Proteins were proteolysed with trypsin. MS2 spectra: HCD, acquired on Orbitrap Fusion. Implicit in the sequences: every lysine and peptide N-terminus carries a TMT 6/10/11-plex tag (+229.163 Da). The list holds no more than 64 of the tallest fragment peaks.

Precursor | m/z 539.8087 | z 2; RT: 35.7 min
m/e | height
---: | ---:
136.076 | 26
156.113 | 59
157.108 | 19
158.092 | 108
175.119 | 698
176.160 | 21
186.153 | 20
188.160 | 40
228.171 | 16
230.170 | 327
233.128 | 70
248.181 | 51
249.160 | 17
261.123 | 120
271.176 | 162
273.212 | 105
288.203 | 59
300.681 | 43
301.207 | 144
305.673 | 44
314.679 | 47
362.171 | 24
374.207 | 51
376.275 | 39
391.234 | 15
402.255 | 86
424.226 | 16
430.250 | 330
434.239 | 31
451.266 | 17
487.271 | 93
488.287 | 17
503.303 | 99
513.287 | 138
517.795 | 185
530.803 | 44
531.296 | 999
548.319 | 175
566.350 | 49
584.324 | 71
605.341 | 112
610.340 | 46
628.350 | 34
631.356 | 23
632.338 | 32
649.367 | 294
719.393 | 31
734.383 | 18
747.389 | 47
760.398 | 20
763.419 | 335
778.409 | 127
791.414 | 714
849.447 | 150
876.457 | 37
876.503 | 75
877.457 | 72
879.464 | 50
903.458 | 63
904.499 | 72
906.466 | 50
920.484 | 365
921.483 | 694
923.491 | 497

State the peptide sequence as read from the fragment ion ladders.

Precursor m/z 539.8087, charge 2+, neutral mass 1077.603 Da.

The y ions, taken from the C-terminus, build up from water plus a proton (19.018):
y1 175.119: +156.101 = R
y2 288.203: +113.084 = L/I
y3 451.266: +163.063 = Y
y4 548.319: +97.053 = P
y5 649.367: +101.048 = T
y6 778.409: +129.042 = E
Difference between MH+ and the last y ion: 300.20 = A with the terminal +229.16

b series from the N-terminal end, starting value H+ (1.007):
b1 301.207: +300.200 = A with the terminal +229.16
b2 430.250: +129.043 = E
b3 531.296: +101.046 = T
b4 628.350: +97.054 = P
b5 791.414: +163.064 = Y
b6 904.499: +113.085 = L/I
What is left from the last b ion to MH+ less water: 156.10 = R

The peptide that matches is AETPYIR, with a calculated mass of 1077.602 Da. Note that the steps do not separate L from I.

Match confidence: 99%
Interpreted peaks: y1+ (175.119), y2+ (288.203), y3+ (451.266), y4+ (548.319), y5+ (649.367), y6+ (778.409), b1+ (301.207), b2+ (430.250), b3+ (531.296), b4+ (628.350), b5+ (791.414), b6+ (904.499), y1-H2O+ (157.108), y1-NH3+ (158.092), y2-NH3+ (271.176), y3-NH3+ (434.239), y5-H2O+ (631.356), y5-NH3+ (632.338), y6-H2O+ (760.398), b3-H2O+ (513.287), b4-H2O+ (610.340), a1+ (273.212), a2+ (402.255), a3+ (503.303), a5+ (763.419), a6+ (876.503), precursor-H2O++ (530.803), int PY-CO (233.128), int PY (261.123), int TPY (362.171), int PYI (374.207), imm(Y) (136.076), whole tag (230.170)